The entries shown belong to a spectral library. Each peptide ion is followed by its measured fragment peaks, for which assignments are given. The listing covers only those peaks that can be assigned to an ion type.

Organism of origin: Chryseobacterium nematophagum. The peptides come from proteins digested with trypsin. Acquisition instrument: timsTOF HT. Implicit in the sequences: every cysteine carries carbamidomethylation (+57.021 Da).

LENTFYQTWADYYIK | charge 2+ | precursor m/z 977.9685
243.134 23 b2
357.178 30 b3
458.227 47 b4
530.262 31 y8(2+)
577.299 37 a5
586.324 34 y4
587.280 28 b5-H2O
588.268 30 b5-NH3
605.294 69 b5
701.349 48 y5
749.346 100 y11(2+)
768.357 34 b6
772.388 94 y6
958.463 71 y7
997.458 26 b8
1059.513 78 y8
1187.585 66 y9
1350.629 40 y10
1351.643 41 y10 isotope
1497.699 29 y11
1598.762 24 y12
How sure: 99%

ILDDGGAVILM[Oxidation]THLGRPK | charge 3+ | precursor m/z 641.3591
457.291 6 y4
632.376 3 y11-NH3(2+)
707.430 4 y6
741.368 4 b8
808.487 6 y7
891.520 6 y8-CH4SO
896.483 4 y17-NH3(2+)
904.972 3 y17(2+)
955.514 7 y8
1004.605 7 y9-CH4SO
1068.590 12 y9
1117.687 4 y10-CH4SO
1181.681 8 y10
1408.819 6 y13
1465.841 20 y14
1580.858 25 y15
1631.895 28 y16-CH4SO
1677.873 12 y16-H2O
1695.892 100 y16
1808.977 31 y17
How sure: 99%